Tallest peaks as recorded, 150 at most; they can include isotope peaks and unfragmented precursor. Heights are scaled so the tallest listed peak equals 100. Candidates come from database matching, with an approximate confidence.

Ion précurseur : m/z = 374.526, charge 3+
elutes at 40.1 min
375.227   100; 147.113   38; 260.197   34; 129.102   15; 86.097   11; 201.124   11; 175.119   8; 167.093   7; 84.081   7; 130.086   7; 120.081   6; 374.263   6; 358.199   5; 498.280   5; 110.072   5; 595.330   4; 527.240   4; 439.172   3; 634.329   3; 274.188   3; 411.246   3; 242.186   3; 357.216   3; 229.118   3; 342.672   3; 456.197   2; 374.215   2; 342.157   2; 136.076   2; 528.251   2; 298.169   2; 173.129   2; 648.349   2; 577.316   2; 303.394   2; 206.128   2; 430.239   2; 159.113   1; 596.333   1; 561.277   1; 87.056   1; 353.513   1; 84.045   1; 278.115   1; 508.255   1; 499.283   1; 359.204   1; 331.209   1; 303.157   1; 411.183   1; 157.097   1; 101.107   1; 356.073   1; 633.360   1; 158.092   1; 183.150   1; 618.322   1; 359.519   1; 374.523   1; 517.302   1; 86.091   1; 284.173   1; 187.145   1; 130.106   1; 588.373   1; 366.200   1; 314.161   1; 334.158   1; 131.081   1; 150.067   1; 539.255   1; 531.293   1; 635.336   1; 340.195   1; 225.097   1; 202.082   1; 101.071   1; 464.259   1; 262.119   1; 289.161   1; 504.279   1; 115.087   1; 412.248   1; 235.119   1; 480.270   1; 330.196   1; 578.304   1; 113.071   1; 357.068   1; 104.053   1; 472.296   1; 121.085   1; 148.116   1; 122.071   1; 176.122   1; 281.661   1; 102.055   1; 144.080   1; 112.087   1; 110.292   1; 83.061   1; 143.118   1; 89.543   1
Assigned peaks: 175.119 y1+ +R; 274.188 y2+ +V; 411.246 y3+ +H; 206.128 y3++; 498.280 y4+ +S; 595.330 y5+ +P; 298.169 y5++; 342.157 b2+ +(+57.02)-HF; 456.197 b3+ +N; 527.240 b4+ +A; 158.092 y1-NH3+; 480.270 y4-H2O+; 577.316 y5-H2O+; 578.304 y5-NH3+; 289.161 y5-H2O++; 439.172 b3-NH3+; 167.093 a1+; 314.161 a2+; 374.523 prec+++; 87.056 imm. N; 110.072 imm. H; 112.087 imm. R-NH3; 120.081 imm. F; 121.085 imm. F M+1; 176.122 y1+ M+1; 412.248 y3+ M+1; 499.283 y4+ M+1; 596.333 y5+ M+1
Likeliest peptide: (+57.02)-HFNAPSHVR, probability 0.35; or H(+57.02)FNAPSHVR, probability 0.35; or another sequence or form, probability 0.30
Localization is not certain.

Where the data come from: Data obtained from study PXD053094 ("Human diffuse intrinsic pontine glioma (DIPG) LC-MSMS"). The specimen is from Homo sapiens. Sample conditions: material: anti-Flag immunoprecipitate from whole-cell lysate; extract: Flag affinity pull-down, SDS-PAGE gel bands. Digestion: trypsin. Acquisition details: instrument Q Exactive HF, fragmentation HCD.